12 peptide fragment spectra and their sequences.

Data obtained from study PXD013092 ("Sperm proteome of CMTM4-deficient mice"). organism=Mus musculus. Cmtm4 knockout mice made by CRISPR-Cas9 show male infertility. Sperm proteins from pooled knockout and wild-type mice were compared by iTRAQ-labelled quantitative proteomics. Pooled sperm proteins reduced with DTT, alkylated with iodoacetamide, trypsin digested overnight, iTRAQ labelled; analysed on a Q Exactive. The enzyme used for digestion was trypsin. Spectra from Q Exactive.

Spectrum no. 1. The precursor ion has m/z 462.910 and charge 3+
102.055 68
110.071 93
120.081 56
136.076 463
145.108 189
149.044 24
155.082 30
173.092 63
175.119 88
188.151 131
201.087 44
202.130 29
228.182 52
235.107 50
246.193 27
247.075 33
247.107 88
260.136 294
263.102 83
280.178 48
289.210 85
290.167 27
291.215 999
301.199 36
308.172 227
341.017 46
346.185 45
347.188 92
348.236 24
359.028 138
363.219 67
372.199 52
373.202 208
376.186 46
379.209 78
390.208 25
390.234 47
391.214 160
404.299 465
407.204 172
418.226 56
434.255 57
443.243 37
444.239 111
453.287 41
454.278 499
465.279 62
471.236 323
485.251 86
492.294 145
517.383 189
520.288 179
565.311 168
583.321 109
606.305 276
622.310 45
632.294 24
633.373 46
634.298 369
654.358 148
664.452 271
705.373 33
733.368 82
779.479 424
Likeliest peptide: [iTRAQ4plex]-YYYVAEYK[iTRAQ4plex]
Reliability: confident
Formula: C63[13C]6H95N11[15N]2O17
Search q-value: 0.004
Protein match: NADH dehydrogenase [ubiquinone] 1 alpha subcomplex assembly factor 2 (Ndufaf2, Q59J78)
Protein's organism: Mus musculus
Residues whose order the peaks leave open: none
Peak annotations: imm E 102.06 | imm Y 136.08 | tag ion 145.11 | internal AE-28 173.09 | internal AE 201.09 | a(1) 280.18 | y(1) 291.22 | b(1) 308.17 | a(2) 443.24 | y(2) 454.28 | b(2) 471.24 | y(3)-18 565.31 | y(3) 583.32 | a(3) 606.31 | b(3) 634.30 | y(4) 654.36 | a(4) 705.37 | b(4) 733.37

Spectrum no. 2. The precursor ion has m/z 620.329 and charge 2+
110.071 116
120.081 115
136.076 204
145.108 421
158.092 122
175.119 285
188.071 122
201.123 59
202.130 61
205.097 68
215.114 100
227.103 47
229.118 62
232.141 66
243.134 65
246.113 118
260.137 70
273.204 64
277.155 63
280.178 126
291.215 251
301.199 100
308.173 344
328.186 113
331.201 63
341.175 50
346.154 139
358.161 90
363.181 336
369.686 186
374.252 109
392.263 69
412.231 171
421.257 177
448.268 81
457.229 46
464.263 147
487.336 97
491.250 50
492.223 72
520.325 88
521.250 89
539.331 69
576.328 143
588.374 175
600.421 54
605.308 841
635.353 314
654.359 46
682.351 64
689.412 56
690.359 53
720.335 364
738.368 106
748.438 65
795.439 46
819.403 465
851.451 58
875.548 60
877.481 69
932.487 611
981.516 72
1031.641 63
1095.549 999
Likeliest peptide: [iTRAQ4plex]-YLVDLEMGR
Reliability: confident
Formula: C52[13C]3H90N13[15N]O16S
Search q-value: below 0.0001
Protein match: Cystatin-12 (Cst12, Q9DAN8)
Protein's organism: Mus musculus
Residues whose order the peaks leave open: none
Peak annotations: imm Y 136.08 | tag ion 145.11 | y(1)-17 158.09 | y(1) 175.12 | internal DL-28 201.12 | y(2)-17 215.11 | internal DL 229.12 | y(2) 232.14 | internal LE 243.13 | a(1) 280.18 | b(1) 308.17 | internal LVD 328.19 | y(3)-17 346.15 | internal DLE 358.16 | y(3) 363.18 | b(2) 421.26 | internal VDLE 457.23 | y(4) 492.22 | b(3) 520.33 | y(5) 605.31 | b(4) 635.35 | y(6) 720.34 | b(5) 748.44 | y(7) 819.40 | b(6) 877.48 | y(8) 932.49

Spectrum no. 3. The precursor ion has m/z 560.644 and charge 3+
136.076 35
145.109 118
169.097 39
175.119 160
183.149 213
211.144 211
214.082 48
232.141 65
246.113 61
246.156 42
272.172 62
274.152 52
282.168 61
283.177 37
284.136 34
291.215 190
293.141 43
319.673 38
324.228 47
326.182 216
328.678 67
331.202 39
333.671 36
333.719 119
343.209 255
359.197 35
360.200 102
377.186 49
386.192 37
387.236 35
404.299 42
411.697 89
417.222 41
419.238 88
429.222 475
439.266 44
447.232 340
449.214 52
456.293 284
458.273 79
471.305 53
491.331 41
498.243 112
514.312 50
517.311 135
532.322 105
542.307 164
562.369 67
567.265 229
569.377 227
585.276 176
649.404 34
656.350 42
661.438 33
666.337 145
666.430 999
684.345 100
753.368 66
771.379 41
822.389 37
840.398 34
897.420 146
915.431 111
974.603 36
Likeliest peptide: [iTRAQ4plex]-HSESVSSGVPLLPAR
Reliability: confident
Formula: C70[13C]3H122N21[15N]O23
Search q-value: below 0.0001
Residues whose order the peaks leave open: S2-E3, S7-G8
Peak annotations: tag ion 145.11 | internal PA 169.10 | y(1) 175.12 | internal PL-28 183.15 | internal PL 211.14 | y(2) 246.16 | b(1) 282.17 | b(4)-18^2 284.14 | b(4)^2 293.14 | internal PLL 324.23 | y(3)-17 326.18 | b(5)-18^2 333.67 | y(6)^2 333.72 | y(3) 343.21 | b(6)-18^2 377.19 | b(6)^2 386.19 | y(4)-17 439.27 | b(8)-18^2 449.21 | y(4) 456.29 | b(3) 498.24 | b(4)-18 567.27 | y(5) 569.38 | b(4) 585.28 | y(6)-17 649.40 | a(5) 656.35 | b(5)-18 666.34 | y(6) 666.43 | b(5) 684.35 | b(6)-18 753.37 | b(6) 771.38 | b(7)-18 840.40 | b(8)-18 897.42 | b(8) 915.43

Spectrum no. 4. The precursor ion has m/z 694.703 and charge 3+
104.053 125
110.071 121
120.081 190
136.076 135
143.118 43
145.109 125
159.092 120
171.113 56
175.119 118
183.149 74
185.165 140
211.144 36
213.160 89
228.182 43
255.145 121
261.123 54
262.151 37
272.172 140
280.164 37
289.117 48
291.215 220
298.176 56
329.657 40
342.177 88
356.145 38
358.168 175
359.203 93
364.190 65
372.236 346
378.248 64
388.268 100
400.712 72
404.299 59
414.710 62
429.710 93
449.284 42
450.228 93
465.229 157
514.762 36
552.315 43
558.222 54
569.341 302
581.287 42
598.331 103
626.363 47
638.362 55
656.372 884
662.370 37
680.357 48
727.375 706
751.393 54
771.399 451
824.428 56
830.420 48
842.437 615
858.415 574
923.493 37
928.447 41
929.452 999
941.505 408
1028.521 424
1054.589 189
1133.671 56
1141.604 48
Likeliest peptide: [iTRAQ4plex]-VQPEEMAVLVADSPISPR
Reliability: confident
Formula: C88[13C]3H152N23[15N]O29S
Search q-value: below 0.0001
Protein match: Actin-like 11 (Actl11, Q9D5V1)
Protein's organism: Mus musculus
Residues whose order the peaks leave open: V1-Q2, P3-E4, P14-I15
Peak annotations: imm M 104.05 | internal AV-28 143.12 | tag ion 145.11 | internal AV 171.11 | y(1) 175.12 | internal PI-28 183.15 | internal VL-28 185.17 | internal PI 211.14 | internal VL 213.16 | y(2)-17 255.15 | y(2) 272.17 | internal SPI-18 280.16 | internal SPI 298.18 | y(3)-17 342.18 | internal PEE 356.15 | y(3) 359.20 | b(2) 372.24 | y(5)-17 552.32 | internal PEEMA 558.22 | y(5) 569.34 | b(4) 598.33 | y(6)-18 638.36 | y(6) 656.37 | b(5) 727.38 | y(7) 771.40 | y(8)-18 824.43 | a(6) 830.42 | y(8) 842.44 | b(6) 858.42 | y(9)-18 923.49 | b(7) 929.45 | y(9) 941.51 | b(8) 1028.52 | y(10) 1054.59 | b(9) 1141.60

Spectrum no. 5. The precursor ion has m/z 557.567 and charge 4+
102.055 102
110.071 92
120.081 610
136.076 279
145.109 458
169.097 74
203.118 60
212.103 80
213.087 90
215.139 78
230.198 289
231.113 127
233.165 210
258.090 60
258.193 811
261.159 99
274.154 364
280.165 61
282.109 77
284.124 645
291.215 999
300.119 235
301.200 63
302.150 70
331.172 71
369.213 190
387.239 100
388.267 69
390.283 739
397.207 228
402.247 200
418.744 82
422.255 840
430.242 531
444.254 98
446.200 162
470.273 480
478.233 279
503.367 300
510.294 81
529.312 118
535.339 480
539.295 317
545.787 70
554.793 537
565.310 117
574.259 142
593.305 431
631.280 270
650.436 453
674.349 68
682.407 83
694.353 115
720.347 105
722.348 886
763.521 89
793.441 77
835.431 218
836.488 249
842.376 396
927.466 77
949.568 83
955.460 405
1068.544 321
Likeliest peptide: [iTRAQ4plex]-EGDQGPNIIPADIIFIVK[iTRAQ4plex]
Reliability: confident
Formula: C97[13C]6H167N23[15N]2O29
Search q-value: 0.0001
Protein match: DnaJ homolog subfamily B member 13 (Dnajb13, Q80Y75)
Protein's organism: Mus musculus
Residues whose order the peaks leave open: P6-N7, P10-I13
Peak annotations: imm E 102.06 | imm F 120.08 | tag ion 145.11 | b(1) 274.15 | internal PAD 284.12 | y(1) 291.22 | b(2) 331.17 | y(2) 390.28 | internal IPAD 397.21 | b(3) 446.20 | y(3) 503.37 | internal PADII 510.29 | b(4) 574.26 | b(5) 631.28 | y(4) 650.44 | y(5) 763.52 | b(7) 842.38 | a(8) 927.47 | b(8) 955.46 | b(9) 1068.54

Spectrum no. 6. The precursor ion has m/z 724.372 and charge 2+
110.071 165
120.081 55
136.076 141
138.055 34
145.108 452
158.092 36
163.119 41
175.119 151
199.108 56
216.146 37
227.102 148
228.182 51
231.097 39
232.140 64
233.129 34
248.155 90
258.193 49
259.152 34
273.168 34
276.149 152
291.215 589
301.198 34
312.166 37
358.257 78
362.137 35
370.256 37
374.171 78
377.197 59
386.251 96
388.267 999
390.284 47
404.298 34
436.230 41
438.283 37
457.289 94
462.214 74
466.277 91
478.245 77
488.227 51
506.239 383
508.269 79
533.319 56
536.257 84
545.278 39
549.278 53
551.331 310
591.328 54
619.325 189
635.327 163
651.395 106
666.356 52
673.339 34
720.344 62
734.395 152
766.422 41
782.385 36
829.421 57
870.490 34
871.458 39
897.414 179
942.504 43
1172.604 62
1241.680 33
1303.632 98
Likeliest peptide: [iTRAQ4plex]-MTELYDYPK[iTRAQ4plex]
Reliability: confident
Formula: C61[13C]6H102N12[15N]2O19S
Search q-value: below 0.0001
Protein match: Prolyl endopeptidase (Prep, Q9QUR6)
Protein's organism: Mus musculus
Residues whose order the peaks leave open: none
Peak annotations: imm Y 136.08 | tag ion 145.11 | internal TE 231.10 | a(1) 248.16 | b(1) 276.15 | y(1) 291.22 | y(2)-18 370.26 | b(2) 377.20 | y(2) 388.27 | a(3) 478.25 | b(3)-18 488.23 | b(3) 506.24 | y(3)-18 533.32 | y(3) 551.33 | a(4) 591.33 | b(4) 619.33 | y(4) 666.36 | b(5) 782.39 | y(5) 829.42 | b(6) 897.41 | y(6) 942.50 | y(8) 1172.60

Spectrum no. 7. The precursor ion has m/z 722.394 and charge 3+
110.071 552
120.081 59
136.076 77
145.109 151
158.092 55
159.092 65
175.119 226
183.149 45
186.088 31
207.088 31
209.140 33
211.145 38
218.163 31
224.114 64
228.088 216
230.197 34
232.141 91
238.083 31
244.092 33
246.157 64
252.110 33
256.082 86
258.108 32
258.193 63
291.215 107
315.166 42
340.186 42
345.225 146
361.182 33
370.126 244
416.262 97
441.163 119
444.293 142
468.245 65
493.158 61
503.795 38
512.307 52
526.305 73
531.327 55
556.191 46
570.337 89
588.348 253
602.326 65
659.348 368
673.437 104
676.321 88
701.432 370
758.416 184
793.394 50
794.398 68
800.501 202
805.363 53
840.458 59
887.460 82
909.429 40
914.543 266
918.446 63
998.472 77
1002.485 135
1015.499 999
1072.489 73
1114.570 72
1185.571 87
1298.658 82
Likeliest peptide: [iTRAQ4plex]-TVVSGLVNHVPLEQMQNR
Reliability: confident
Formula: C90[13C]3H157N28[15N]O28S
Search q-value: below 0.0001
Protein match: Aminoacyl tRNA synthase complex-interacting multifunctional protein 1 (Aimp1, P31230)
Protein's organism: Mus musculus
Residues whose order the peaks leave open: Q14-N17
Peak annotations: imm H 110.07 | tag ion 145.11 | y(1)-17 158.09 | y(1) 175.12 | internal PL-28 183.15 | internal PL 211.15 | a(1) 218.16 | internal NH-28 224.11 | b(1) 246.16 | internal NH 252.11 | internal EQ 258.11 | internal PLE 340.19 | b(2) 345.23 | b(3) 444.29 | internal PLEQ 468.25 | b(9)^2 526.31 | b(4) 531.33 | b(5)-18 570.34 | b(5) 588.35 | a(6) 673.44 | y(5) 676.32 | b(6) 701.43 | b(7) 800.50 | y(6) 805.36 | b(8) 914.54 | y(7) 918.45 | y(8)-17 998.47 | y(8) 1015.50 | y(9) 1114.57

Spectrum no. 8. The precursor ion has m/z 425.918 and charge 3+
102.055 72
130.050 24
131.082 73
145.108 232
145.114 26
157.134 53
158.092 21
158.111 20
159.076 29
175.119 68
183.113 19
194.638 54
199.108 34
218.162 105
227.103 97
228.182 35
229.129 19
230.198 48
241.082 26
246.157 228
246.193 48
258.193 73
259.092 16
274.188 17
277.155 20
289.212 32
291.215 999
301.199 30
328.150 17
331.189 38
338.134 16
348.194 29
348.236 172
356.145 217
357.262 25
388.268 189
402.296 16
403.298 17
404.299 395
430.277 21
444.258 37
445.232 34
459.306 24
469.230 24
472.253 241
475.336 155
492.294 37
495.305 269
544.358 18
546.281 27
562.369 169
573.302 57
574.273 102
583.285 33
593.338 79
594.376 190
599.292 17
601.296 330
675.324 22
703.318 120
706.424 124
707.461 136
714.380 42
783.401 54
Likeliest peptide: [iTRAQ4plex]-TPEELSAIK[iTRAQ4plex]
Reliability: confident
Formula: C51[13C]6H98N12[15N]2O18
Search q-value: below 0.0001
Protein match: Annexin A5 (Anxa5, P48036)
Protein's organism: Mus musculus
Residues whose order the peaks leave open: P2-E3
Peak annotations: imm E 102.06 | internal SA-28 131.08 | tag ion 145.11 | internal SA 159.08 | internal PE-28 199.11 | a(1) 218.16 | internal PE 227.10 | internal EE-18 241.08 | b(1) 246.16 | internal EE 259.09 | y(1)-17 274.19 | y(1) 291.22 | internal PEE-18 338.13 | internal PEE 356.15 | y(2) 404.30 | a(3) 444.26 | internal PEEL 469.23 | b(3) 472.25 | y(3) 475.34 | y(4)-18 544.36 | y(4) 562.37 | a(4) 573.30 | b(4)-18 583.29 | b(4) 601.30 | b(5) 714.38 | b(6)-18 783.40

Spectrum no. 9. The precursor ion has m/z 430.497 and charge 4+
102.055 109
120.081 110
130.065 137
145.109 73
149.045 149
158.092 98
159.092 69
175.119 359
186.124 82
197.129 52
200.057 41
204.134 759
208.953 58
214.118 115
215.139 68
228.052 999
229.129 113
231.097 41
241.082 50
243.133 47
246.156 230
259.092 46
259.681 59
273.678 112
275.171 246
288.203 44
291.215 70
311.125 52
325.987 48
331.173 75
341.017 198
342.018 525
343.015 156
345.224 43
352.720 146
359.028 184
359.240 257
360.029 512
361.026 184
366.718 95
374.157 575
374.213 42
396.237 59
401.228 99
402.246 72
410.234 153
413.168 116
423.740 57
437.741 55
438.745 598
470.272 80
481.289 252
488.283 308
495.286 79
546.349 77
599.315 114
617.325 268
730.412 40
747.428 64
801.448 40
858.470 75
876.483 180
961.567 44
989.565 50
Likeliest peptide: [iTRAQ4plex]-K[iTRAQ4plex]EWSGLLEELAR
Reliability: confident
Formula: C72[13C]6H127N19[15N]2O22
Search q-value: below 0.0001
Protein match: ATP-dependent 6-phosphofructokinase, platelet type (Pfkp, Q9WUA3)
Protein's organism: Mus musculus
Residues whose order the peaks leave open: K1-E2
Peak annotations: imm E 102.06 | tag ion 145.11 | y(1)-17 158.09 | imm W 159.09 | y(1) 175.12 | y(2)-17 229.13 | y(2) 246.16 | b(2)^2 273.68 | y(3) 359.24 | b(3)^2 366.72 | b(4)-18^2 401.23 | b(4)^2 410.23 | b(5)^2 438.75 | y(4)-18 470.27 | y(4) 488.28 | b(6)^2 495.29 | b(2) 546.35 | y(5)-18 599.32 | y(5) 617.33 | y(6) 730.41 | b(4)-18 801.45 | b(5)-18 858.47 | b(5) 876.48 | a(6) 961.57 | b(6) 989.57

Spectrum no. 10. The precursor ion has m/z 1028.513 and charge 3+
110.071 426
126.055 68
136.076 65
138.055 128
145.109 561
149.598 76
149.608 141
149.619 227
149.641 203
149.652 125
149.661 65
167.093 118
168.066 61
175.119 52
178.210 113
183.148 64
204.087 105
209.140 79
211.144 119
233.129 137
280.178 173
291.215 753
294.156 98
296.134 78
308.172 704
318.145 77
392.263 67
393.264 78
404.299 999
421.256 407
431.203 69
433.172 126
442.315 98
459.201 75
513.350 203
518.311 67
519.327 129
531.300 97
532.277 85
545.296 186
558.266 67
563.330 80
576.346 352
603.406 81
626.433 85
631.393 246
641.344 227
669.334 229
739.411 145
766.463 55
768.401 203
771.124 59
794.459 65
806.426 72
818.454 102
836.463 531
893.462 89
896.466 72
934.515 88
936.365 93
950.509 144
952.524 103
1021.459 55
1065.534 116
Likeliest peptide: [iTRAQ4plex]-YIPLYTGHVQSTDADNVDNPYGDIK[iTRAQ4plex]
Reliability: confident
Formula: C132[13C]6H207N33[15N]2O45
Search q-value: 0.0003
Protein match: Protein SPMIP7 (Spmip7, Q5NC83)
Protein's organism: Mus musculus
Residues whose order the peaks leave open: T6-G7, V9-V17
Peak annotations: imm H 110.07 | imm Y 136.08 | tag ion 145.11 | internal IP-28 183.15 | internal IP 211.14 | a(1) 280.18 | y(1) 291.22 | internal GHV 294.16 | internal TGH 296.13 | b(1) 308.17 | internal PYG 318.15 | a(2) 393.26 | y(2) 404.30 | b(2) 421.26 | internal PYGD 433.17 | internal YTGH 459.20 | b(3) 518.31 | y(3) 519.33 | internal PLYTG 532.28 | b(8)^2 545.30 | y(4) 576.35 | b(4) 631.39 | internal PLYTGH 669.33 | y(5) 739.41 | a(5) 766.46 | b(5) 794.46 | y(6)-18 818.45 | y(6) 836.46 | b(7)-18 934.52 | y(7) 950.51 | b(7) 952.52 | y(8) 1065.53

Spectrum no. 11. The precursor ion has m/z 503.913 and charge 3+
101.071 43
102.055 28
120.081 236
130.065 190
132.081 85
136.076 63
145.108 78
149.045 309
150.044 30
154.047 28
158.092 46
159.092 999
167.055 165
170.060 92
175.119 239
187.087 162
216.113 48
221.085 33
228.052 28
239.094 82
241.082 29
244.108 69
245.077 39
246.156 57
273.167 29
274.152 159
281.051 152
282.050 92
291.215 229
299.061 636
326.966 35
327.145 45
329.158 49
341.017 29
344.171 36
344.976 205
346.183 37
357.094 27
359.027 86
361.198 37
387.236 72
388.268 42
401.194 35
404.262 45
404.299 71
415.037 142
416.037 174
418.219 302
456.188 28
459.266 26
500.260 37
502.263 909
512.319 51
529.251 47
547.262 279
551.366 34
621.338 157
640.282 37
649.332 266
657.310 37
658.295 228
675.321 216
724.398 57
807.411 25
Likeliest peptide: [iTRAQ4plex]-ELDFWQEGWR
Reliability: confident
Formula: C68[13C]3H96N17[15N]O19
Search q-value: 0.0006
Protein match: Presequence protease, mitochondrial (Pitrm1, Q8K411)
Protein's organism: Mus musculus
Residues whose order the peaks leave open: none
Peak annotations: imm Q 101.07 | imm E 102.06 | imm F 120.08 | tag ion 145.11 | y(1)-17 158.09 | imm W 159.09 | y(1) 175.12 | internal GW-28 216.11 | internal GW 244.11 | a(1) 246.16 | b(1) 274.15 | y(5)-18^2 329.16 | y(2)-17 344.17 | y(2) 361.20 | b(2) 387.24 | y(3)-17 401.19 | y(3) 418.22 | b(3) 502.26 | y(4)-18 529.25 | y(4) 547.26 | a(4) 621.34 | b(4) 649.33 | y(5)-18 657.31 | y(5)-17 658.30 | y(5) 675.32

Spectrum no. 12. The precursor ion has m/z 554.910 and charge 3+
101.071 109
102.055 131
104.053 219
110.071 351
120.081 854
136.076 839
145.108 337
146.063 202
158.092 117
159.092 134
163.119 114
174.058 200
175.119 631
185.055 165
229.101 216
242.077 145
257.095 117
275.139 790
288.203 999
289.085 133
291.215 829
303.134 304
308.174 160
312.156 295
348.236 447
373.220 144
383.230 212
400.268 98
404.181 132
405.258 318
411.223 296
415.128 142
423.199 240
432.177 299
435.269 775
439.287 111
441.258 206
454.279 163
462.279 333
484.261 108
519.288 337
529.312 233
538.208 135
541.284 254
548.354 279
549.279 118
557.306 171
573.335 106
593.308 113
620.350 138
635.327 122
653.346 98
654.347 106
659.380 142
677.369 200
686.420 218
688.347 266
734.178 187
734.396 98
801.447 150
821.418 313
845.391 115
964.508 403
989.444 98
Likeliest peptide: [Acetyl]-MDSGFGSDFGGTGGGK[iTRAQ4plex]
Reliability: confident
Formula: C67[13C]3H103N18[15N]O26S
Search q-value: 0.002
Protein match: Mitochondrial import inner membrane translocase subunit Tim13 (Timm13, P62075)
Protein's organism: Mus musculus
Residues whose order the peaks leave open: S3-F9, G11-T12
Peak annotations: imm M 104.05 | imm F 120.08 | tag ion 145.11 | a(1) 146.06 | b(1) 174.06 | b(2) 289.09 | y(1) 291.22 | y(2) 348.24 | y(3) 405.26 | b(4)-18 415.13 | y(4) 462.28 | y(6) 620.35 | y(7) 677.37